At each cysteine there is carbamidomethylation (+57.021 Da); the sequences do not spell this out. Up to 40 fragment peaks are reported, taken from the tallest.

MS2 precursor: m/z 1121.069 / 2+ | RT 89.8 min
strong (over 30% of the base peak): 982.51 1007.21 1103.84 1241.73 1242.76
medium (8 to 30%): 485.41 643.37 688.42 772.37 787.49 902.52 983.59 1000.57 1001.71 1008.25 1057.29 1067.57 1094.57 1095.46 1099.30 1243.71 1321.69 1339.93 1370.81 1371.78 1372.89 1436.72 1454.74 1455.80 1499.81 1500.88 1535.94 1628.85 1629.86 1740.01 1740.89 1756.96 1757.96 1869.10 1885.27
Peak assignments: {"688.42": "y5", "787.49": "y6 +V", "902.52": "y7 +D", "1241.73": "y10 +PEI", "1370.81": "y11 +E", "1499.81": "y12 +E", "1628.85": "y13 +E", "1756.96": "y14 +Q", "1007.21": "y16++ +KQ", "485.41": "b4", "1000.57": "b8", "1454.74": "b12", "1740.01": "b14 +VW", "982.51": "b8-H2O", "1321.69": "b11-H2O", "1436.72": "b12-H2O", "1001.71": "b8 isotope", "1242.76": "y10 isotope", "1371.78": "y11 isotope", "1455.80": "b12 isotope", "1500.88": "y12 isotope", "1629.86": "y13 isotope", "1740.89": "b14 isotope", "1757.96": "y14 isotope"}
Top hit: EVKQQEEEPEIDVWELLK [high]
Chemical formula: C100H157N23O35 | Calculated monoisotopic mass: 2240.1212 Da | Share of listed intensity explained: 71% | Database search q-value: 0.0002 | Protein match: Myosin-binding protein C, slow-type (Mybpc1, A0A571BEN1) | Residues: 185-202 | Protein's organism: Mus musculus | Observed mass: 2240.123 Da

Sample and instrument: Sample species: Mus musculus. Soleus muscle proteins, apparently split into soluble and insoluble fractions, tryptic digestion, LC-MS/MS data-dependent acquisition on LTQ Orbitrap Elite; Mascot search against UniProt, 1% FDR; label-free quantification in Progenesis. For digestion, trypsin was used. Acquisition details: instrument LTQ Orbitrap Elite, fragmentation CID. Fragment m/z values are accurate only to about 0.5.